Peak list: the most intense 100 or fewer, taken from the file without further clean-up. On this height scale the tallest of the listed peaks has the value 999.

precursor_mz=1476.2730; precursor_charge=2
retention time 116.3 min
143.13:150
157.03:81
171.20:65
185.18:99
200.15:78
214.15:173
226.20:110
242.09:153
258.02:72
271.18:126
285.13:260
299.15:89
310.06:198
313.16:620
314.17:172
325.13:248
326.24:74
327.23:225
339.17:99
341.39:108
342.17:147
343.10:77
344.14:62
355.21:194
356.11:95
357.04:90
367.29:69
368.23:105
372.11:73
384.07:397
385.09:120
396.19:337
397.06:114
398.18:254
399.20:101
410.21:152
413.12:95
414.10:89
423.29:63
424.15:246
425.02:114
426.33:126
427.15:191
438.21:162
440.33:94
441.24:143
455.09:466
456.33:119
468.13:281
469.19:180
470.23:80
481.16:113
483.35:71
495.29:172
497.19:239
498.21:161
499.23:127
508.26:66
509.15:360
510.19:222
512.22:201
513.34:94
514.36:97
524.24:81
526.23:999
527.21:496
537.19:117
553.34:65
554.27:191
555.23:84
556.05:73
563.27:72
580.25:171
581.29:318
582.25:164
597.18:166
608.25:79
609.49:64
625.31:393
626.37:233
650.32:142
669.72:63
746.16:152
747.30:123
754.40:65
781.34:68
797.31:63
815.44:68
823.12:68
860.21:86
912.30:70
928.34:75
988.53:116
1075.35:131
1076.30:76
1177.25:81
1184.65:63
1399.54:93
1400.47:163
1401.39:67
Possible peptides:
  ALQAAAVPQELISLFPVQSELSFSDYK - confident, 99%
Precursor mass error: -0.5 ppm
Matched intensity: 35%
Bond coverage: 12 of 26
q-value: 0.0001
Precursor neutral mass: 2950.531 Da
Labelled peaks:
mz,ion
157.03,a2
185.18,b2
285.13,a3
310.06,y2
313.16,b3
367.29,b4-NH3
384.07,b4
385.09,b4 M+1
427.15,a5
438.21,b5-NH3
455.09,b5
508.26,b6-H2O
509.15,b6-NH3
512.22,y4
513.34,y4 M+1
526.23,b6
608.25,b7-NH3
625.31,b7
746.16,y6
988.53,y8
1075.35,y9
1076.30,y9 M+1
1399.54,y12

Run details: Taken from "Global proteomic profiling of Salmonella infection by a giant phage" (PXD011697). Sample organism: Salmonella phage SPN3US. The sample: material: cells; medium: M9CA medium with glucose. The protein sample was treated with trypsin for digestion. For these measurements the instrument was Orbitrap Fusion Lumos. MS2 resolution: low (0.5 m/z tolerance).